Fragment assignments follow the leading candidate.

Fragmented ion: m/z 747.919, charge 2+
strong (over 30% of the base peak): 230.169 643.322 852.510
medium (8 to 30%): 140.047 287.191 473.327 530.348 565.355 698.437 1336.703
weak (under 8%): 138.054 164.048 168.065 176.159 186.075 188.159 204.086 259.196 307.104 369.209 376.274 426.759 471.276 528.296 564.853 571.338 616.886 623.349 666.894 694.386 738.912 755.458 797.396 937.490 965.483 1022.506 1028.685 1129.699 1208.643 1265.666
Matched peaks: 230.169 -> intact tag; 259.196 -> a1; 287.191 -> b1; 376.274 -> y1; 426.759 -> y7^2+; 471.276 -> b3; 473.327 -> y2; 528.296 -> b4; 530.348 -> y3; 643.322 -> b5; 698.437 -> y5; 738.912 -> p-H2O^2+; 755.458 -> y6; 797.396 -> b7; 852.510 -> y7; 937.490 -> a9; 965.483 -> b9; 1022.506 -> b10; 1208.643 -> y11
Proposed peptide: [TMT6plex]-GPSGDPGPAGPK[TMT6plex]
Certainty: 99%
Monoisotopic mass: 1493.8244 Da; Share of listed intensity explained: 73%; Backbone bonds with an ion: 9 of 11; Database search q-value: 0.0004; Taxon: Nematostella vectensis; Precursor neutral mass: 1493.823 Da; Stretches of unproven order: P2-S3, P8-A9

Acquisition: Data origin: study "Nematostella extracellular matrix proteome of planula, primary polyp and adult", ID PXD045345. Species of origin: Nematostella vectensis. Conditions of this sample: material: decellularized mesoglea (extracellular matrix). Peptides were generated by digestion with trypsin. The peptides were measured on Q Exactive.